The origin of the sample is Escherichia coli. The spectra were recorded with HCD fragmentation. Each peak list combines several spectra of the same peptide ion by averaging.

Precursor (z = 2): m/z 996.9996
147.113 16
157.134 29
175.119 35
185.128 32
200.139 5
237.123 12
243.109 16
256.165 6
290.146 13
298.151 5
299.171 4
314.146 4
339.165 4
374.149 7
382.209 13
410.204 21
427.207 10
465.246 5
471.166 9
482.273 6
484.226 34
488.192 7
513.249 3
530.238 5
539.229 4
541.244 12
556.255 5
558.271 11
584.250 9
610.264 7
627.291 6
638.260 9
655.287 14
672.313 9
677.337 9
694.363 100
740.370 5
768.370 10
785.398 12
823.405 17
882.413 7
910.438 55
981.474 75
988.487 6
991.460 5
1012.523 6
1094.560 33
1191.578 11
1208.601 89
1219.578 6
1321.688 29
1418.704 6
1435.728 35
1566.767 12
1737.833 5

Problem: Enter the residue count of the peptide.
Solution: It contains 19 residues.

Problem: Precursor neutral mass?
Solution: Neutral mass: 1991.985 Da; formula: (m/z − 1.00728) × 2.

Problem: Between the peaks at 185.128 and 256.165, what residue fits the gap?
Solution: They sit 71.037 apart, and that matches alanine (A) (residue mass 71.037).

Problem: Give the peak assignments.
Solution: {"a(2)": 157.134, "y(1)": 175.119, "b(2)": 185.128, "AGN internal": 243.109, "b(3)": 256.165, "y(2)": 290.146, "NLA internal": 299.171, "AGNM internal": 374.149, "b(5)-NH3": 410.204, "y(3)": 427.207, "y(4)": 484.226, "b(6)-NH3": 541.244, "b(6)": 558.271, "b(7)-NH3": 655.287, "b(7)": 672.313, "y(6)-NH3": 677.337, "y(6)": 694.363, "b(8)-NH3": 768.370, "b(8)": 785.398, "y(7)": 823.405, "b(9)-NH3": 882.413, "y(8)": 910.438, "y(9)": 981.474, "precursor-NH3++": 988.487, "b(10)": 1012.523, "y(10)": 1094.560, "y(11)-NH3": 1191.578, "y(11)": 1208.601, "y(12)": 1321.688, "y(13)-NH3": 1418.704, "y(13)": 1435.728, "y(16)": 1737.833}

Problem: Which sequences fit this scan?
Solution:
1) ALAGNMNINLASEPIGHDR 0.99

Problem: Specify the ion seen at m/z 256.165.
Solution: The ion observed at m/z 256.165 is b(3). It represents the first 3 residues (ALA), charge 1+.

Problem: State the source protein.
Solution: Aconitate hydratase A (acnA, P25516), residues 559 to 577.

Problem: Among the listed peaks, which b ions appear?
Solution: b2, b3, b6, b7, b8 and b10.